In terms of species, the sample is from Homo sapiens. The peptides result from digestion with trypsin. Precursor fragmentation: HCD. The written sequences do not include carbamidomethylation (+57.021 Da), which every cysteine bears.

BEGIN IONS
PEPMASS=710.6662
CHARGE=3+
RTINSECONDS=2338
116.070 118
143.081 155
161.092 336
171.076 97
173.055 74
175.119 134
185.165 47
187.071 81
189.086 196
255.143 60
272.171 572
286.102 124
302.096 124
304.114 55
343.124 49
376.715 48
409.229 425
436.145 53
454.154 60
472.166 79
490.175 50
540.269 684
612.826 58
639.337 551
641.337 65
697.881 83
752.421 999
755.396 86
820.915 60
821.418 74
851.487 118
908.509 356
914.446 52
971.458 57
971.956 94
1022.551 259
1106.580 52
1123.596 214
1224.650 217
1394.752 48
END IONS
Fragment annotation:
m/z 175.119: y1 +R
m/z 272.171: y2 +P
m/z 409.229: y3 +H
m/z 540.269: y4 +M
m/z 639.337: y5 +V
m/z 752.421: y6 +L
m/z 376.715: y6²⁺
m/z 851.487: y7 +V
m/z 908.509: y8 +G
m/z 1022.551: y9 +N
m/z 1123.596: y10 +T
m/z 1224.650: y11 +T
m/z 612.826: y11²⁺
m/z 1394.752: y13 +GL
m/z 697.881: y13²⁺
m/z 755.396: y14²⁺ +D
m/z 820.915: y15²⁺ +M
m/z 971.458: y18²⁺ +DGQ[+0.9840]
m/z 189.086: b2 +TS
m/z 304.114: b3 +D
m/z 490.175: b5 +GQ[+0.9840]
m/z 255.143: y2-NH3
m/z 1106.580: y10-NH3
m/z 171.076: b2-H2O
m/z 286.102: b3-H2O
m/z 343.124: b4-H2O
m/z 472.166: b5-H2O
m/z 161.092: a2
m/z 173.055: internal DG
m/z 187.071: internal GQ[+0.9840]
m/z 302.096: internal DGQ[+0.9840]
m/z 821.418: y15²⁺ iso1
m/z 971.956: y18²⁺ iso1
Call: TSDGQ[+0.9840]MDGLTTNGVLVMHPR (0.99)
Mods: deamidation on Q5
Chemical formula: C87H144N26O32S2
Precursor mass error: -5.3 ppm
Share of listed intensity explained: 92%
Bond coverage: 16 of 19
Neutral mass: 2128.977 Da
Stretches of unproven order: T1-S2, G4-Q5, G8-L9